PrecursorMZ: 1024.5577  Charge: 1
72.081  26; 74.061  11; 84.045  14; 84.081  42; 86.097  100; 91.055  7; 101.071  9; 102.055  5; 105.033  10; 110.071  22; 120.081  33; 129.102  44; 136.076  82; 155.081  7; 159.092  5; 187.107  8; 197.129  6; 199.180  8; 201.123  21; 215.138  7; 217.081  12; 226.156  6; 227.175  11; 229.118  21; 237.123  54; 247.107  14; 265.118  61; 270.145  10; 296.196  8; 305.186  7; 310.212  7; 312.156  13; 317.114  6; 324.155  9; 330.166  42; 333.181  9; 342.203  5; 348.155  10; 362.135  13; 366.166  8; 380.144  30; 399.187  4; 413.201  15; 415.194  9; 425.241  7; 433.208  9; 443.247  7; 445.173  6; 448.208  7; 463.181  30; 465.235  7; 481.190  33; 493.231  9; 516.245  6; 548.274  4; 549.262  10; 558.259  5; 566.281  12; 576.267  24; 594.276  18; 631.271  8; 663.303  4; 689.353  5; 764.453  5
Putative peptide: TYTDLLSVI
Certainty: very high, 98%
Molecular formula: C47H77N9O16
Bonds covered: 4 of 8
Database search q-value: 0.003
Protein: Cyclin-dependent kinase 2-associated protein 2 (CDK2AP2, O75956)
Taxon: Homo sapiens
Residues whose order the peaks leave open: T1-Y2, L6-I9
Marked peaks: b2 = 265.118, b3 = 366.166, b4 = 481.190, b5 = 594.276, b4-H2O = 463.181, b5-H2O = 576.267, b6-H2O = 689.353, a1 = 74.061, a2 = 237.123, a5 = 566.281, int. SV = 187.107, int. LL-CO = 199.180, int. LS = 201.123, int. TD = 217.081, int. LL = 227.175, int. DL = 229.118, int. TDL-H2O = 312.156, int. TDL = 330.166, int. DLL = 342.203, int. YTD-H2O = 362.135, int. YTD = 380.144, int. TDLL = 443.247, int. YTDL = 493.231, immonium V = 72.081, immonium L/I = 86.097, immonium Y = 136.076

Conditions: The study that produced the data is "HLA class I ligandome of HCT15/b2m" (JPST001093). Organism(s): Homo sapiens. The peptides were analyzed without enzymatic digestion. The measurements were made on Q Exactive.